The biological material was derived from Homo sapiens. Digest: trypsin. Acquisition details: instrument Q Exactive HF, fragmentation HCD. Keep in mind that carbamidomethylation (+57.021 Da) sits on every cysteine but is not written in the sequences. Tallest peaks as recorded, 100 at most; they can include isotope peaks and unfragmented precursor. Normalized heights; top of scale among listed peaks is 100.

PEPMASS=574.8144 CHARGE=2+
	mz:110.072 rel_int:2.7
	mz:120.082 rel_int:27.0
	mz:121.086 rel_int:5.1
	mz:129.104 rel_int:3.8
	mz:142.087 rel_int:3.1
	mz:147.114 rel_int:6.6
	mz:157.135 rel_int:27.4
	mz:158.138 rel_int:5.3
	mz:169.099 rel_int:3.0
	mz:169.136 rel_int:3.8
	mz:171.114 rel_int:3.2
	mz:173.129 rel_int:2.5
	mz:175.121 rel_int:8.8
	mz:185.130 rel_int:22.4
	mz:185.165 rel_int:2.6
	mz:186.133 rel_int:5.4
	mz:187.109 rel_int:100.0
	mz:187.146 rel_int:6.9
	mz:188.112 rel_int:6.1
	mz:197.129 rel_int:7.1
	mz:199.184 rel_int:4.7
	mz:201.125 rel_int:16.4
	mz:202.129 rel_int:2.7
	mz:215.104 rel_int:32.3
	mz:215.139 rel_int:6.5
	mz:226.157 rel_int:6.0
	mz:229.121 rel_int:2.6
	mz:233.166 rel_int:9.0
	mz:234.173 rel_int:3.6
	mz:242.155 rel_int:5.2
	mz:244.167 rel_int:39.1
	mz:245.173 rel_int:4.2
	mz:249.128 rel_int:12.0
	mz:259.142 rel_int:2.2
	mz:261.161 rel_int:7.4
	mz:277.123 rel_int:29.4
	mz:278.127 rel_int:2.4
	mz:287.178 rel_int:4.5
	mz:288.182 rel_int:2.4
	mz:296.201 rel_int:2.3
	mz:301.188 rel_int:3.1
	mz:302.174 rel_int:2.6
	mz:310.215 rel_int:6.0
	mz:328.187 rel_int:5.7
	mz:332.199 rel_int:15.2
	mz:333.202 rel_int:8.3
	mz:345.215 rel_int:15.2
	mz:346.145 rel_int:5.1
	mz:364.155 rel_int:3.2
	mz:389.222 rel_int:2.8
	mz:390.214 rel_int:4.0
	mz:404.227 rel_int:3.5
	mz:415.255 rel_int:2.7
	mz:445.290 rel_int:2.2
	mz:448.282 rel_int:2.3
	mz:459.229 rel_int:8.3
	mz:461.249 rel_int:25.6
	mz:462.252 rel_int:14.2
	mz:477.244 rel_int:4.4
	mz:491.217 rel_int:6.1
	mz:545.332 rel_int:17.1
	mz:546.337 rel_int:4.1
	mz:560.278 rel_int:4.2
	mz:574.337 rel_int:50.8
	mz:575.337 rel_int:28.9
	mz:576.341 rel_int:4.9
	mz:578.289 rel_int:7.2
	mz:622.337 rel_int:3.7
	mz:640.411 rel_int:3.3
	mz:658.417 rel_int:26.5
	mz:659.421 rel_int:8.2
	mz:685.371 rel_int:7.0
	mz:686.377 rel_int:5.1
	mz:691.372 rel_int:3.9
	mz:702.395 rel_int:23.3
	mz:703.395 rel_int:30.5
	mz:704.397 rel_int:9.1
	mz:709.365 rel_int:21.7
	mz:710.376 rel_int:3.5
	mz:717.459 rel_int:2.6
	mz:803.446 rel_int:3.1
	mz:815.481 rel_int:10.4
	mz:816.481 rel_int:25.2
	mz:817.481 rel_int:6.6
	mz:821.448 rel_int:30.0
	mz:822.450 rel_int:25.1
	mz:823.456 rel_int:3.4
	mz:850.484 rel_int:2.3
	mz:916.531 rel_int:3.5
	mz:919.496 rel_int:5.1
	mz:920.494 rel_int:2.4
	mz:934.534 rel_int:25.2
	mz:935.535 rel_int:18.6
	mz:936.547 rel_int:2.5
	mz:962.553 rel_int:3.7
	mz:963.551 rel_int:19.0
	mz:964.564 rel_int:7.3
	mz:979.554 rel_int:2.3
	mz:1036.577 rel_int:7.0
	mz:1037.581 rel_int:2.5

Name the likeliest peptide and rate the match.
DVLM[Dioxidation]ISLTPK
Confidence: strong, 90%

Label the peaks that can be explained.
147.114 → y1
244.167 → y2
345.215 → y3
545.332 → y5
658.417 → y6
821.448 → y7
934.534 → y8
215.104 → b2
328.187 → b3
491.217 → b4
129.104 → y1-18
226.157 → y2-18
640.411 → y6-18
187.109 → a2
302.174 → internal SLT
346.145 → internal M[Dioxidation]IS-18
364.155 → internal M[Dioxidation]IS
415.255 → internal ISLT
188.112 → a2+i
245.173 → y2+i
546.337 → y5+i
659.421 → y6+i
822.450 → y7+i
823.456 → y7+2i
935.535 → y8+i

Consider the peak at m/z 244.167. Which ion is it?
The m/z 244.167 peak is y2, meaning the last 2 residues (PK), charge 1+.

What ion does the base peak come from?
m/z 187.109 corresponds to a2, i.e. the first 2 residues (DV), charge 1+, minus CO.

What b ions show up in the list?
b2, b3 and b4.